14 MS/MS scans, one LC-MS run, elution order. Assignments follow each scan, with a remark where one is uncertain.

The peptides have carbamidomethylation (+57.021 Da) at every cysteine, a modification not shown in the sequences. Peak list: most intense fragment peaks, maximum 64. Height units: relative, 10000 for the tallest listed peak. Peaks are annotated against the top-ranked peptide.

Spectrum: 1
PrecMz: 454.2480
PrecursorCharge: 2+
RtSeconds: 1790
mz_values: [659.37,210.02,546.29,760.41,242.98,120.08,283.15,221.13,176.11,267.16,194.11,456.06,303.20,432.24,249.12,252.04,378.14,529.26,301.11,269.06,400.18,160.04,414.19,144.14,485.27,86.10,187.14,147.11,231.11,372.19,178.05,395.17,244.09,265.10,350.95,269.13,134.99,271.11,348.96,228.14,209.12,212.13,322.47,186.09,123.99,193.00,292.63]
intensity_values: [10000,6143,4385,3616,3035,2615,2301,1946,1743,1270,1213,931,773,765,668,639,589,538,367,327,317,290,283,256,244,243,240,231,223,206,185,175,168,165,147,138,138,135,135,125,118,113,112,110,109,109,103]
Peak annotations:
mz,ion
86.10,immonium L/I
120.08,immonium F
147.11,y1
221.13,a2
228.14,internal-IN
231.11,b2-H2O
244.09,internal-NE
249.12,b2
301.11,internal-NEG
303.20,y3
400.18,internal-NEGV
432.24,y4
529.26,y5-NH3
546.29,y5
659.37,y6
760.41,y7
Call: FTINEGVK
How sure: 0.99
Precursor error: +0.4 ppm

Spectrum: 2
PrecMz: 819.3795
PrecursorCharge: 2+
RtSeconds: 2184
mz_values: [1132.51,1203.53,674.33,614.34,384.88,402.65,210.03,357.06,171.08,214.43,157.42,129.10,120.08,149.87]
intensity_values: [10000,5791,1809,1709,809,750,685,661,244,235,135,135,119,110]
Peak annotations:
mz,ion
120.08,immonium F
674.33,y5
1132.51,y10
1203.53,y11
Call: FSTVAGEQGSPDTWR
How sure: 0.60
Runners-up: something unlisted, 0.40

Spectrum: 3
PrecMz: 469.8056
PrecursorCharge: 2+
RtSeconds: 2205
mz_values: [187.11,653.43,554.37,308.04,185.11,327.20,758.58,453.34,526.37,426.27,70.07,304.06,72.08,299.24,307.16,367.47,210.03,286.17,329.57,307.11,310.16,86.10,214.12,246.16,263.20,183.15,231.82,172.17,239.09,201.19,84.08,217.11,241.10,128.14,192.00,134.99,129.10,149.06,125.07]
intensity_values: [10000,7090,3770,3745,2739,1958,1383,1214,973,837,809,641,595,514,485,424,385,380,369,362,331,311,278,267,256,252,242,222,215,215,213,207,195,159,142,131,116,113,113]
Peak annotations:
mz,ion
70.07,immonium P
72.08,immonium V
84.08,immonium K-NH3
86.10,immonium L/I
187.11,y2
214.12,internal-VN
286.17,y3
299.24,a3
327.20,internal-VNI
426.27,internal-VVNI
526.37,a5
554.37,b5
653.43,b6
Call: KVVNIVVPA
How sure: 0.80
Runners-up: something unlisted, 0.20

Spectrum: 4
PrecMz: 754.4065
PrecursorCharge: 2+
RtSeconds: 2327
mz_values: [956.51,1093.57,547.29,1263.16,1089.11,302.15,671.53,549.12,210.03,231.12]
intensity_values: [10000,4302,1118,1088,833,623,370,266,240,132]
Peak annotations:
mz,ion
231.12,b2
302.15,b3
547.29,y10^2
956.51,y9
1093.57,y10
Call: MVALHGAELNPSIR
How sure: 0.90
Precursor error: +0.5 ppm

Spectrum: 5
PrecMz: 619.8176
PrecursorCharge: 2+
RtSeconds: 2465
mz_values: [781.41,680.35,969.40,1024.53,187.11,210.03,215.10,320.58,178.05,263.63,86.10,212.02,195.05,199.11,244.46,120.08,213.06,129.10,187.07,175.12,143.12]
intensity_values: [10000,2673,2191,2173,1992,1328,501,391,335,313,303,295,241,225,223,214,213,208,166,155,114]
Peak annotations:
mz,ion
86.10,immonium L/I
120.08,immonium F
129.10,y1-H2O
187.07,internal-DA
187.11,a2
215.10,b2
680.35,y6
781.41,y7
1024.53,y10
Call: DVSGVTLDASFK
How sure: 0.90
Precursor error: +1.3 ppm

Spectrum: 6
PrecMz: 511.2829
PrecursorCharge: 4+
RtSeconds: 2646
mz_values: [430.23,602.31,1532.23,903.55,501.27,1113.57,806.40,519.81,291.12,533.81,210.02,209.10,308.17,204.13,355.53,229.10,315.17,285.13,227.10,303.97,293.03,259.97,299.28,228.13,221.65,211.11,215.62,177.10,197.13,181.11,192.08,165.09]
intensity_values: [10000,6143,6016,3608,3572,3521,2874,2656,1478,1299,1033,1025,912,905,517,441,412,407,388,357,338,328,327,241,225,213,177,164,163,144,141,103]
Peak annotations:
mz,ion
181.11,a2
197.13,internal-PV
204.13,y2
209.10,b2
215.62,y4^2
227.10,internal-PE
228.13,internal-VAG
308.17,b3
315.17,y3-H2O
430.23,y4
501.27,y5
533.81,b10^2
602.31,y6
806.40,y8
903.55,b9
Call: AHVTKPVVAYVAGFTAPEGK
How sure: 0.90
Precursor error: +1.4 ppm

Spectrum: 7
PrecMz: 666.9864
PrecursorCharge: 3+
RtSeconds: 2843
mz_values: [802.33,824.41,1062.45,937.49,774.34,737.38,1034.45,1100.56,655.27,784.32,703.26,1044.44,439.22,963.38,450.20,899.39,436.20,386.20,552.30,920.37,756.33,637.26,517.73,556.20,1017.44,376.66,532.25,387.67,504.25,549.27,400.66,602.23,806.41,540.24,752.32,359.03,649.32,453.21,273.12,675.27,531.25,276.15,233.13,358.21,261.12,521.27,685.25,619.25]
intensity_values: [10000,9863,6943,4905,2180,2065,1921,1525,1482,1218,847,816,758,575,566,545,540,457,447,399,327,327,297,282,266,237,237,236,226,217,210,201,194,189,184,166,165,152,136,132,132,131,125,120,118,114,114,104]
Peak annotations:
mz,ion
233.13,internal-PY-CO
261.12,internal-PY
273.12,internal-SAN
276.15,y2
386.20,internal-ISAN
439.22,y3
450.20,b8^2
453.21,b4
540.24,b5
552.30,y4
637.26,b6-H2O
649.32,y5-NH3
655.27,b6
737.38,y6
774.34,a7
784.32,b7-H2O
802.33,b7
806.41,y7-H2O
824.41,y7
899.39,b8
937.49,y8
1034.45,a9
1044.44,b9-H2O
1062.45,b9
1100.56,y9
Call: VTDHSDFPYISANLYEK
How sure: 0.99
Precursor error: +0.1 ppm

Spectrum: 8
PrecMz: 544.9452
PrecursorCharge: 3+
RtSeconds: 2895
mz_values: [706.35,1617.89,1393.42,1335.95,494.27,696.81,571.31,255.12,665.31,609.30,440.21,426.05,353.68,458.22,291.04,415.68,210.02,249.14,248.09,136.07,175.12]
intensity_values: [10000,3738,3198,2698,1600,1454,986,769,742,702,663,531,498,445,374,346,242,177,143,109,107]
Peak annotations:
mz,ion
175.12,y1
353.68,y6^2
440.21,b4-H2O
458.22,b4
494.27,y4
571.31,b5
609.30,y5
706.35,y6
Call: QSIEILQDPDATFR
How sure: 0.90
Precursor error: -1.1 ppm

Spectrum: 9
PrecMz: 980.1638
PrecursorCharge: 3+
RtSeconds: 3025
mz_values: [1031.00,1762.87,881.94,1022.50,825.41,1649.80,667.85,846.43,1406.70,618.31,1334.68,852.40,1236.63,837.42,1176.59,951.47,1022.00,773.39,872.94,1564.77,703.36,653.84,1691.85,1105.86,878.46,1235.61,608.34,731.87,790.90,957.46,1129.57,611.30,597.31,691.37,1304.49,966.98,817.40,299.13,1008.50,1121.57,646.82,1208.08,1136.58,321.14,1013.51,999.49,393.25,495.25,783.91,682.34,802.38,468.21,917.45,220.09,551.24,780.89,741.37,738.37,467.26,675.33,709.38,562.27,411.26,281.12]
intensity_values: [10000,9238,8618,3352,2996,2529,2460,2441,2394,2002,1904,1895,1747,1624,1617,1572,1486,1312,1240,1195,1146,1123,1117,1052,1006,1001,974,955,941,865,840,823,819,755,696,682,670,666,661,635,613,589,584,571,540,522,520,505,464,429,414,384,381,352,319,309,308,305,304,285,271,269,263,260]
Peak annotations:
mz,ion
220.09,y2
281.12,internal-PSN-H2O
299.13,internal-PSN
321.14,y3
411.26,internal-PVLT
467.26,b5
468.21,y4
495.25,internal-PSNPV
551.24,y5-H2O
608.34,internal-PSNPVL
618.31,b12^2
667.85,b13^2
682.34,y6
703.36,b14^2
731.87,b15^2
773.39,b16-H2O^2
837.42,b17-H2O^2
846.43,b17^2
852.40,b8
872.94,b18-H2O^2
878.46,y8
881.94,b18^2
951.47,b9
1008.50,b10
1022.00,b21-H2O^2
1022.50,b21-NH3^2
1031.00,b21^2
1121.57,b11
1176.59,y11
1235.61,b12
1334.68,b13
1691.85,b17
1762.87,b18
Call: IPAGQTM(+15.99)HVGLNVAGTQAPSNPVLTFTSN
How sure: 0.98
Precursor error: +1.4 ppm

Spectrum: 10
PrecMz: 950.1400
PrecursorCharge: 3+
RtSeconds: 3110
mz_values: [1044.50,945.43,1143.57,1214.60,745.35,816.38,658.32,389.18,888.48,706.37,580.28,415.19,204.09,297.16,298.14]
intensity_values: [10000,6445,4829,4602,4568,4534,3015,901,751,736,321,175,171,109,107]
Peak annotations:
mz,ion
298.14,internal-PEA
415.19,y4-NH3
658.32,y6
745.35,y7
816.38,y8
888.48,b8
945.43,y9
1044.50,y10
1143.57,y11
1214.60,y12
Call: IKVGDEFVGYSPEAAAAVVEASPEAEGR
How sure: 0.90
Precursor error: +1.9 ppm

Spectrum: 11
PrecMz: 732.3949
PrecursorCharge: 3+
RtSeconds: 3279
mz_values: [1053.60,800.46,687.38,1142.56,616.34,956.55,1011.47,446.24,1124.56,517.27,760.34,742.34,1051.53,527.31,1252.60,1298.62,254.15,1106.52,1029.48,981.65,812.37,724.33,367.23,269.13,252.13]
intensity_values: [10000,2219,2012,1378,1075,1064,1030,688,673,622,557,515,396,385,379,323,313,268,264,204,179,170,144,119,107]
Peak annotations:
mz,ion
254.15,internal-PGV
367.23,internal-IPGV
446.24,y4
517.27,y5
527.31,y11^2
616.34,y6
687.38,y7
742.34,b9-H2O
760.34,b9
800.46,y8
956.55,y10
1011.47,b12-H2O
1029.48,b12
1053.60,y11
1124.56,b13-H2O
1142.56,b13
Call: GSGTTEVGAPATIPGVLAVAGVDR
How sure: 0.90
Precursor error: +1.6 ppm

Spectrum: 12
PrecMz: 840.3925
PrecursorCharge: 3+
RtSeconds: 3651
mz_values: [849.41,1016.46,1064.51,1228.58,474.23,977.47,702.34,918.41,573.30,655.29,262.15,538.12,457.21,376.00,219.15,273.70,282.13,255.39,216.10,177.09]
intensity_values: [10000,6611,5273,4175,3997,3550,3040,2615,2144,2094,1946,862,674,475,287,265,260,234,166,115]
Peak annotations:
mz,ion
216.10,internal-SQ
219.15,a2
262.15,y2
457.21,y4-NH3
474.23,y4
573.30,y5
655.29,internal-PVDDEV
702.34,y6
849.41,y7
977.47,y8
1016.46,b9
1064.51,y9
Call: FVDPVDDEVYLYSQFEVPDSR
How sure: 0.90
Precursor error: +0.7 ppm

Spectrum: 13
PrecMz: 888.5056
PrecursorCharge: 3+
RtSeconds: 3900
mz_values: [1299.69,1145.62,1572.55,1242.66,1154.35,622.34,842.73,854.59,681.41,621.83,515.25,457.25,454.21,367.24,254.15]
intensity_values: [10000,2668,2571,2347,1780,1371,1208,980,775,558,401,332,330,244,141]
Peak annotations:
mz,ion
254.15,b3-H2O
367.24,b4-H2O
621.83,y12^2
1145.62,y11
1242.66,y12
1299.69,y13
Call: IGTILPQTGSLAVLGPPEFAGVDLAVK
How sure: 0.60
Runners-up: something unlisted, 0.40

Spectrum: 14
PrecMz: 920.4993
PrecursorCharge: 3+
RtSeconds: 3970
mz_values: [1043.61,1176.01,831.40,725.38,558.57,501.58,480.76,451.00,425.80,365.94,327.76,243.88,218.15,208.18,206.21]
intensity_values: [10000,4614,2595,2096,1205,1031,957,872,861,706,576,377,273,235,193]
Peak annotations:
mz,ion
218.15,y2
725.38,b8
1043.61,y10
Call: VSPDAAALLNSTFGTTAVTDQLVVGIAK
How sure: 0.60
Runners-up: something unlisted, 0.40

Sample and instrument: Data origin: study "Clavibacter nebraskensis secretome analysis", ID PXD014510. The sample was sourced from Clavibacter nebraskensis NCPPB 2581. Secretomes of a highly aggressive and a weakly aggressive Clavibacter nebraskensis strain were compared after growth in host (corn) and non-host (tomato) xylem sap. The design crosses two strains with two xylem sap media, with biological replicates, analysed by bottom-up proteomics. Experimental condition: material: bacterial secretome; strain: DOAB232 (weakly aggressive); medium: tomato xylem sap (non-host). Peptides were generated by digestion with trypsin. The peptides were measured on Q Exactive.